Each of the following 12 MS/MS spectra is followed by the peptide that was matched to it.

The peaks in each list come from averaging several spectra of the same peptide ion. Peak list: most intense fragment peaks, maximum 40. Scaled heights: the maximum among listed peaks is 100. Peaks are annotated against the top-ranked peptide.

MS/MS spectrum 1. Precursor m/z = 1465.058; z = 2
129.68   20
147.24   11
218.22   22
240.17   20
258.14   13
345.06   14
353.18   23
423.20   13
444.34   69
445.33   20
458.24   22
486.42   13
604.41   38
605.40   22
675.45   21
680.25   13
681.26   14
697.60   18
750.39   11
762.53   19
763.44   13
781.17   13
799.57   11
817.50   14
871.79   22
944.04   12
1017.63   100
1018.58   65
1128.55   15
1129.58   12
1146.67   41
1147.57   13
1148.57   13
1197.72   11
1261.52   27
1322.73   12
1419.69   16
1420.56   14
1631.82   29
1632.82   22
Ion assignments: 147.24 -> y1+ +K, 218.22 -> y2+ +A, 444.34 -> y4+ +PE, 604.41 -> y5+ +C(+57.02), 675.45 -> y6+ +A, 762.53 -> y7+ +S, 1017.63 -> y10+ +PGT, 1146.67 -> y11+ +E, 1261.52 -> y12+ +D, 1419.69 -> y14+ +GT, 1631.82 -> y16+ +PD, 258.14 -> b2+ +EQ, 486.42 -> b4+ +LN(+0.98), 1128.55 -> y11-H2O+, 240.17 -> b2-H2O+, 353.18 -> b3-H2O+, 445.33 -> y4+ M+1, 1018.58 -> y10+ M+1, 1147.57 -> y11+ M+1, 1420.56 -> y14+ M+1, 1632.82 -> y16+ M+1
Best candidate: EQLN(+0.98)DDFC(+57.02)DC(+57.02)PDGTDEPGTSAC(+57.02)PEAK (near certain)

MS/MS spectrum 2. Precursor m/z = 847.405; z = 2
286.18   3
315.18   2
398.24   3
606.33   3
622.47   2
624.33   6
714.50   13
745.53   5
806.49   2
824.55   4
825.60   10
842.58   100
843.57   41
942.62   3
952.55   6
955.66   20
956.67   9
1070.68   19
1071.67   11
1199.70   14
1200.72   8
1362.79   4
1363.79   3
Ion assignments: 745.53 -> y6+, 842.58 -> y7+ +P, 955.66 -> y8+ +I, 1070.68 -> y9+ +D, 1199.70 -> y10+ +E, 1362.79 -> y11+ +Y, 624.33 -> b5+, 286.18 -> y2-NH3+, 398.24 -> y3-H2O+, 824.55 -> y7-H2O+, 825.60 -> y7-NH3+, 315.18 -> b3-NH3+, 606.33 -> b5-H2O+, 843.57 -> y7+ M+1, 956.67 -> y8+ M+1, 1071.67 -> y9+ M+1, 1200.72 -> y10+ M+1, 1363.79 -> y11+ M+1
Best candidate: DDTYEDIPNSQIRK (very likely)

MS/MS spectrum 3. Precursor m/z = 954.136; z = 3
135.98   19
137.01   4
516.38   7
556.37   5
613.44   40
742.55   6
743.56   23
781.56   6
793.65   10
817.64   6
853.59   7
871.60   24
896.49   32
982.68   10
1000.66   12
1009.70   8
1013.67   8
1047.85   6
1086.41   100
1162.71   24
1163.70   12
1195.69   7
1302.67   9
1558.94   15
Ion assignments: 743.56 -> y6+, 871.60 -> y7+ +Q, 1162.71 -> y9+ +YQ, 1558.94 -> y13+, 1086.41 -> y18++, 1302.67 -> b11+, 793.65 -> b14++ +PAD, 896.49 -> b23+++, 853.59 -> y7-H2O+, 982.68 -> y8-NH3+, 135.98 -> imm(Y), 1163.70 -> y9+ M+1
Best candidate: C(+57.02)ISDVDPRPFDPADIYQQVEIVQR (very likely)

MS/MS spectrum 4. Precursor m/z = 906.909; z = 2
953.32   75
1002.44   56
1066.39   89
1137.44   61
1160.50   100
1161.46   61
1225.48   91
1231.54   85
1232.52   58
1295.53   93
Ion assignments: 953.32 -> y8+, 1066.39 -> y9+ +L, 1137.44 -> y10+ +A, 1295.53 -> y12+ +AS
Best candidate: AM(+15.99)EGLASALQEM(+15.99)SAESR (very likely)

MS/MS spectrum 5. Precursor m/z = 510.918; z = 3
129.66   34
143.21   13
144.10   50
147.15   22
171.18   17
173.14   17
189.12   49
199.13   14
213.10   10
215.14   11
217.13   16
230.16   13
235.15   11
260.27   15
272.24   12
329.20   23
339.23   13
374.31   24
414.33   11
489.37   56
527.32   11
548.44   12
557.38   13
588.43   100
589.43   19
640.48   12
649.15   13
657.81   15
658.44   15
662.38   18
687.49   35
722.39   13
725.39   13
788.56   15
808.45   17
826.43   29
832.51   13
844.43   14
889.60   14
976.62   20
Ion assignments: 147.15 -> y1+ +K, 260.27 -> y2+ +L, 374.31 -> y3+ +N, 489.37 -> y4+ +D, 588.43 -> y5+ +V, 687.49 -> y6+ +V, 788.56 -> y7+ +T, 889.60 -> y8+ +T, 976.62 -> y9+ +S, 557.38 -> y10++ +H, 657.81 -> y12++ +SN, 217.13 -> b2+ +DT, 844.43 -> b8+, 548.44 -> y10-H2O++, 199.13 -> b2-H2O+, 725.39 -> b7-H2O+, 826.43 -> b8-H2O+, 189.12 -> a2+, 527.32 -> a5+, 589.43 -> y5+ M+1
Best candidate: DTSNHSTTVVDNLK (near certain)

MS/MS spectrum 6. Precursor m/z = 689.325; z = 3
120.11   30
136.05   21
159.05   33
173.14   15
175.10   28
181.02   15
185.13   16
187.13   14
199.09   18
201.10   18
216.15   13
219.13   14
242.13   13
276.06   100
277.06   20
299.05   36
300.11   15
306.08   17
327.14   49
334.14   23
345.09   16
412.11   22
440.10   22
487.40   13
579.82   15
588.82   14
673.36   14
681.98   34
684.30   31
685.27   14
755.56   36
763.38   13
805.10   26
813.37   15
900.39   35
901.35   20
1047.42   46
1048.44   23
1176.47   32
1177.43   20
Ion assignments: 175.10 -> y1+ +R, 276.06 -> y2+ +T, 684.30 -> y6+, 813.37 -> y7+ +E, 900.39 -> y8+ +S, 1047.42 -> y9+ +F, 1176.47 -> y10+ +E, 588.82 -> y10++, 681.98 -> y11++ +W, 755.56 -> y12++ +F, 805.10 -> y13++ +V, 345.09 -> b4+, 173.14 -> b4++, 579.82 -> y10-H2O++, 199.09 -> b2-H2O+, 327.14 -> b4-H2O+, 440.10 -> b5-H2O+, 120.11 -> imm(F), 159.05 -> imm(W), 685.27 -> y6+ M+1, 901.35 -> y8+ M+1, 1048.44 -> y9+ M+1, 1177.43 -> y10+ M+1
Best candidate: ESGAIVFWEFSEGHVDTR (near certain)

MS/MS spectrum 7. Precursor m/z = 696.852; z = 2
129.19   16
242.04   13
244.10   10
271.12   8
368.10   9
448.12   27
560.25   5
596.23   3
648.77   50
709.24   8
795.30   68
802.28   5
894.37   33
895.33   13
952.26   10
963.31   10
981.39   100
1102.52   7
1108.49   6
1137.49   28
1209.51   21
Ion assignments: 795.30 -> y8+, 894.37 -> y9+ +V, 448.12 -> y9++, 981.39 -> y10+ +S, 1137.49 -> y12+ +GV, 129.19 -> y1-H2O+, 963.31 -> y10-H2O+, 560.25 -> y12-H2O++, 895.33 -> y9+ M+1
Best candidate: AIAGVSVSSNSDSAK (very likely)

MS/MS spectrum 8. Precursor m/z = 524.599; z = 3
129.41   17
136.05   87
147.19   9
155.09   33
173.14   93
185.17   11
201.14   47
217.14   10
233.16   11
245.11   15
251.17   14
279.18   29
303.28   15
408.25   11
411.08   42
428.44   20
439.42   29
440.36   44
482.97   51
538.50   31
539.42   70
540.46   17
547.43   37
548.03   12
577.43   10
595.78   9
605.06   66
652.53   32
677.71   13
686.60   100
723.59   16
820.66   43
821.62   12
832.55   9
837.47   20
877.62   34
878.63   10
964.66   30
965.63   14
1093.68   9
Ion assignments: 147.19 -> y1+ +K, 303.28 -> y2+ +R, 440.36 -> y3+ +H, 539.42 -> y4+ +V, 652.53 -> y5+ +I, 723.59 -> y6+ +A, 820.66 -> y7+ +P, 411.08 -> y7++, 877.62 -> y8+ +G, 439.42 -> y8++, 964.66 -> y9+ +S, 482.97 -> y9++, 1093.68 -> y10+ +E, 547.43 -> y10++, 605.06 -> y11++ +D, 686.60 -> y12++ +Y, 201.14 -> b2+ +AE, 173.14 -> a2+, 136.05 -> imm(Y), 540.46 -> y4+ M+1, 821.62 -> y7+ M+1, 878.63 -> y8+ M+1, 965.63 -> y9+ M+1
Best candidate: AEYDESGPAIVHRK (near certain)

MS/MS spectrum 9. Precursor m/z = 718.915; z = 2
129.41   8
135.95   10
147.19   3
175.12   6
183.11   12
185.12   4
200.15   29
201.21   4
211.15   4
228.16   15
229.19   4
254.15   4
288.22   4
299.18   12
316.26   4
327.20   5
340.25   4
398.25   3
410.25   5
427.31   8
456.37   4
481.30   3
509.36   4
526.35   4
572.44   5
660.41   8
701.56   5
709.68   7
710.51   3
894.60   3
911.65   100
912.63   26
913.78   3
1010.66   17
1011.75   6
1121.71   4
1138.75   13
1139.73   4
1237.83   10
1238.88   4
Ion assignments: 175.12 -> y1+ +R, 288.22 -> y2+ +L, 572.44 -> y5+ +VAN, 701.56 -> y6+ +E, 911.65 -> y8+ +PL, 1010.66 -> y9+ +V, 1138.75 -> y10+ +Q, 1237.83 -> y11+ +V, 200.15 -> b2+ +AQ, 299.18 -> b3+ +V, 427.31 -> b4+ +Q, 526.35 -> b5+ +V, 894.60 -> y8-NH3+, 183.11 -> b2-NH3+, 410.25 -> b4-NH3+, 509.36 -> b5-NH3+, 912.63 -> y8+ M+1, 1011.75 -> y9+ M+1, 1139.73 -> y10+ M+1, 1238.88 -> y11+ M+1
Best candidate: AQVQVPLEVANLR (near certain)

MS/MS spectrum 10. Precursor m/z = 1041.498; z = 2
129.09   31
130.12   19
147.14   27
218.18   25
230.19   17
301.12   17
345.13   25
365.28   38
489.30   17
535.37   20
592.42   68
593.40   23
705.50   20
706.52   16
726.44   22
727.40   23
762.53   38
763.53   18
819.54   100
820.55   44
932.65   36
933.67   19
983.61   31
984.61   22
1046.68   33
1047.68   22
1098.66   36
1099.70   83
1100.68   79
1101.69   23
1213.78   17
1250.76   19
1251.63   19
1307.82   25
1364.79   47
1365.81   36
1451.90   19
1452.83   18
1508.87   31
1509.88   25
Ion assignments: 147.14 -> y1+ +K, 218.18 -> y2+ +A, 365.28 -> y3+ +F, 535.37 -> y5+ +GL, 592.42 -> y6+ +G, 705.50 -> y7+ +L, 762.53 -> y8+ +G, 819.54 -> y9+ +G, 932.65 -> y10+ +L, 1046.68 -> y11+ +N, 1250.76 -> y13+ +GF, 1307.82 -> y14+ +G, 1364.79 -> y15+ +G, 1451.90 -> y16+ +S, 726.44 -> y16++, 1508.87 -> y17+ +G, 129.09 -> y1-H2O+, 593.40 -> y6+ M+1, 763.53 -> y8+ M+1, 820.55 -> y9+ M+1, 933.67 -> y10+ M+1, 1047.68 -> y11+ M+1, 1251.63 -> y13+ M+1, 1365.81 -> y15+ M+1, 1452.83 -> y16+ M+1, 1509.88 -> y17+ M+1
Best candidate: AAGGDDSGSGGGFNLGGLGGLFAK (near certain)

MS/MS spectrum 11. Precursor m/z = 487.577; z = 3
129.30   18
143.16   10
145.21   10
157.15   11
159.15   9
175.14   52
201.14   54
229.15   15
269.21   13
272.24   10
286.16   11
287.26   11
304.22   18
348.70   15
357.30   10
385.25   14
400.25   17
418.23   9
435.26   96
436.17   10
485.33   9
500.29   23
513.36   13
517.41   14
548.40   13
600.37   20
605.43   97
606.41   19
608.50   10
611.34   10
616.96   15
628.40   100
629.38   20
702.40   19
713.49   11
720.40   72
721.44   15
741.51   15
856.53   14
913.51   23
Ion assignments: 175.14 -> y1+ +R, 304.22 -> y2+ +E, 435.26 -> y3+ +M, 548.40 -> y4+ +L, 605.43 -> y5+ +G, 720.40 -> y6+ +D, 616.96 -> y10++, 229.15 -> b2+ +DI, 385.25 -> b3+ +R, 500.29 -> b4+ +D, 628.40 -> b5+ +Q, 741.51 -> b6+ +L, 856.53 -> b7+ +D, 913.51 -> b8+ +G, 157.15 -> y1-H2O+, 418.23 -> y3-NH3+, 702.40 -> y6-H2O+, 611.34 -> b5-NH3+, 201.14 -> a2+, 357.30 -> a3+, 600.37 -> a5+, 436.17 -> y3+ M+1, 606.41 -> y5+ M+1, 629.38 -> b5+ M+1, 721.44 -> y6+ M+1
Best candidate: DIRDQLDGLMER (near certain)

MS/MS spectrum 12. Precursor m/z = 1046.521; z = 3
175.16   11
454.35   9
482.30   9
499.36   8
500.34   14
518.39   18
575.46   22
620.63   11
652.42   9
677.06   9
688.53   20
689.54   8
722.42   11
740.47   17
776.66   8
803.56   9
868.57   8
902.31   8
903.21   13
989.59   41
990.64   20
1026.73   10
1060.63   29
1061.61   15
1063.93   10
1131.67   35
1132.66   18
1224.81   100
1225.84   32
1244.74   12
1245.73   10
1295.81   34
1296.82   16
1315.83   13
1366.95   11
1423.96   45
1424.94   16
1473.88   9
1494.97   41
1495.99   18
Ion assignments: 175.16 -> y1+ +R, 518.39 -> y4+ +PFV, 575.46 -> y5+ +G, 688.53 -> y6+ +L, 803.56 -> y7+ +D, 989.59 -> y9+ +GE, 1060.63 -> y10+ +A, 1131.67 -> y11+ +A, 1244.74 -> y12+ +I, 1315.83 -> y13+ +A, 1473.88 -> y15+ +SA, 740.47 -> b9+, 620.63 -> b14++, 677.06 -> b15++ +L, 776.66 -> b17++ +AQ, 500.34 -> y4-H2O+, 722.42 -> b9-H2O+, 903.21 -> b20-H2O++, 1423.96 -> b31-H2O++, 689.54 -> y6+ M+1, 990.64 -> y9+ M+1, 1061.61 -> y10+ M+1, 1132.66 -> y11+ M+1, 1245.73 -> y12+ M+1
Best candidate: AGHASSASAPSEADLAQLSAAIAAGEDLGPFVR (near certain)

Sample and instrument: The material is from Zea mays. Dissociation method: HCD. Fragment tolerance: 0.5 m/z.